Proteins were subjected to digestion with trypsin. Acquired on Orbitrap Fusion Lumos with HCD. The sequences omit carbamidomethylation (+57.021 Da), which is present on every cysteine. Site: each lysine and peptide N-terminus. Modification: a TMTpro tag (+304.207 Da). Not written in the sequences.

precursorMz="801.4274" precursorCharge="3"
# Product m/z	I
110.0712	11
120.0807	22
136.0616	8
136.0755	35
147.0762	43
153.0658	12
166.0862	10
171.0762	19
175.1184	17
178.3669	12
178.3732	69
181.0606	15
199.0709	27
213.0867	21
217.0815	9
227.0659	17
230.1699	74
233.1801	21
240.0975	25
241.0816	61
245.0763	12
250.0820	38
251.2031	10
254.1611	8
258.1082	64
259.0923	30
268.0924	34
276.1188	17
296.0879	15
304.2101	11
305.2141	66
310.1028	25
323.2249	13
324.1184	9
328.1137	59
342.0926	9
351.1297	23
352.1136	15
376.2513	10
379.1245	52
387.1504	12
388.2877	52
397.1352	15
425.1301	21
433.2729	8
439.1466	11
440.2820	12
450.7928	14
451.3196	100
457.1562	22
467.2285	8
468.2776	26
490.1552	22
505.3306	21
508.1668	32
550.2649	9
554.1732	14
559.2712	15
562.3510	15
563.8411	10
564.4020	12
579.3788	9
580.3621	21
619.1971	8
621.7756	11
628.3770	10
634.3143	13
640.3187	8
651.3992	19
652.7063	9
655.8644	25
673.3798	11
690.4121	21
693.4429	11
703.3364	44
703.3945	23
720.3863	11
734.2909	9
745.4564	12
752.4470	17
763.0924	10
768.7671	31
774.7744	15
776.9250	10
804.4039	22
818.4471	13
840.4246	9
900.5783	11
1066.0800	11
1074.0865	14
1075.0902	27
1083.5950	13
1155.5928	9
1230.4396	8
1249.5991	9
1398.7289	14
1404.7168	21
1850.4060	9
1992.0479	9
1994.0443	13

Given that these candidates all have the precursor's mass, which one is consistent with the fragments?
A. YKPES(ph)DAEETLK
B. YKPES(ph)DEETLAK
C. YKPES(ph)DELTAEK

Answer C: YKPES(ph)DELTAEK. Matched ions (b and y): 7 for A, 7 for B and 9 for C.

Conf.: 99%
Labelled peaks: 136.08 Y immonium, 305.21 cleaved tag, 433.27 y5++, 440.28 a1, 450.79 b2++, 451.32 y1, 468.28 b1, 562.35 y2-H2O, 563.84 b4++, 580.36 y2, 651.40 y3, 655.86 b6-H3PO4++, 720.39 b7-H3PO4++, 752.45 y4, 768.77 p-H3PO4+++, 776.93 b8-H3PO4++, 900.58 b2, 1404.72 y10-H3PO4